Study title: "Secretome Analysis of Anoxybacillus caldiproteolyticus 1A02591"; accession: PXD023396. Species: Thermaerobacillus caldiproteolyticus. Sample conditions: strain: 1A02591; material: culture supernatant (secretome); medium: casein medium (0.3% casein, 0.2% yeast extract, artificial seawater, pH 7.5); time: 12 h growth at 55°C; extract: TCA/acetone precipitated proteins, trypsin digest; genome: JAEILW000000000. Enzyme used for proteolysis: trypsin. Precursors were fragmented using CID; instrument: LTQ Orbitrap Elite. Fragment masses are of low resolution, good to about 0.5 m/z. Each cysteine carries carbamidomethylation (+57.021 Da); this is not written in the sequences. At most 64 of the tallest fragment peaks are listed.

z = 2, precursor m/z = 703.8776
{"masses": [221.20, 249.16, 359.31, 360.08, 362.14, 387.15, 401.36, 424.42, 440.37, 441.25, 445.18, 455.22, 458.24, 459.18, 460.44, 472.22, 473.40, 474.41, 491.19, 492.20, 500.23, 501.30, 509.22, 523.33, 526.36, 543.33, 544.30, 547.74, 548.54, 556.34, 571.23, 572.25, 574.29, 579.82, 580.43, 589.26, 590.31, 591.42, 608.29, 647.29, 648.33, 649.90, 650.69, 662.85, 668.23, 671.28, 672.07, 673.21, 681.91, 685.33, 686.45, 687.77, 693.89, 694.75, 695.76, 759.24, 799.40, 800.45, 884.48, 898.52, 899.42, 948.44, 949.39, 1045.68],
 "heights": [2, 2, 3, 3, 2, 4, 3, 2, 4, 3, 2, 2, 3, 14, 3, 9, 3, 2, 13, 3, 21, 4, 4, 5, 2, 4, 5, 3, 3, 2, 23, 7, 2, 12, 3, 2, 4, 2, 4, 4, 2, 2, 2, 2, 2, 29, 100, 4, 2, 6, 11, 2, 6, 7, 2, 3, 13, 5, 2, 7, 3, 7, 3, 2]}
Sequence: TFLM[+15.9949]VKPDGVQR (firm)
Modified residues: oxidation on M4; Precursor mass error: +1.3 ppm; Backbone bonds with an ion: 7 of 11; Measured neutral mass: 1405.741 Da
What each peak is: 249.16: b2, 362.14: b3, 459.18: y4, 491.19: b4-H2O, 509.22: b4, 523.33: y9++, 556.34: y5-H2O, 571.23: y10-H2O++ or y10-NH3++, 574.29: y5, 579.82: y10++, 590.31: b5-H2O, 608.29: b5, 671.28: y6, 799.40: y7, 800.45: y7 iso1, 898.52: y8, 899.42: y8 iso1, 948.44: b8, 949.39: b8 iso1